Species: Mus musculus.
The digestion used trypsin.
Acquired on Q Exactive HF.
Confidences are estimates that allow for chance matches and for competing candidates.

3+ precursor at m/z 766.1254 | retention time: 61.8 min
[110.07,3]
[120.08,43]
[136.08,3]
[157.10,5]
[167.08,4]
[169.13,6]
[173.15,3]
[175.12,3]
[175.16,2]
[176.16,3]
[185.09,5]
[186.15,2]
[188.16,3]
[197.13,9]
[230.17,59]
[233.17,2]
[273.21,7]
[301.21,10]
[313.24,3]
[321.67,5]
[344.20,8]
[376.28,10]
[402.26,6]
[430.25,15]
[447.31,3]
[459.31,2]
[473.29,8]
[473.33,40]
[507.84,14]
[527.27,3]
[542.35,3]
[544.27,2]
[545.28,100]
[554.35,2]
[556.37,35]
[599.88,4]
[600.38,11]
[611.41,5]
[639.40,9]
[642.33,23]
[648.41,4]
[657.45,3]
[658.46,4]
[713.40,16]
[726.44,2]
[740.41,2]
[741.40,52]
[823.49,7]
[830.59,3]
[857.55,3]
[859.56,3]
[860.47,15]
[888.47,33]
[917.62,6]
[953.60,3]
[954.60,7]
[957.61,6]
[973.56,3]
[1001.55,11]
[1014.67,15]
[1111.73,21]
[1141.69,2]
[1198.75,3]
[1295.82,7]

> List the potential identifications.
(tmt)-AEDPVFLPSPPSK(tmt)PK(tmt) (confidence 99%)

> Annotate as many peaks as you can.
545.28 is b(3); 230.17 is cleaved tag; 741.40 is b(5); 120.08 is Imm-F; 473.33 is y(2); 556.37 is y(6)^2+; 888.47 is b(6); 642.33 is b(4); 1111.73 is y(6); 713.40 is a(5); 860.47 is a(6); 1014.67 is y(5); 430.25 is b(2); 507.84 is y(5)^2+; 1001.55 is b(7); 376.28 is y(1); 301.21 is b(1); 197.13 is int(PV); 639.40 is y(8)-H2O^2+; 344.20 is int(PVF); 273.21 is a(1); 823.49 is int(PSPPSK(tmt)); 1295.82 is y(8); 169.13 is int(PV-CO); 402.26 is a(2); 917.62 is y(4); 185.09 is int(PS); 157.10 is int(PS-CO); 599.88 is y(7)^2+; 167.08 is int(PS-H2O); 648.41 is y(8)^2+; 973.56 is a(7); 527.27 is b(3)-H2O; 1198.75 is y(7); 542.35 is int(PSK(tmt)); 830.59 is y(3); 459.31 is y(4)^2+

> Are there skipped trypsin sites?
None.

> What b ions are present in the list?
b1, b2, b3, b4, b5, b6 and b7.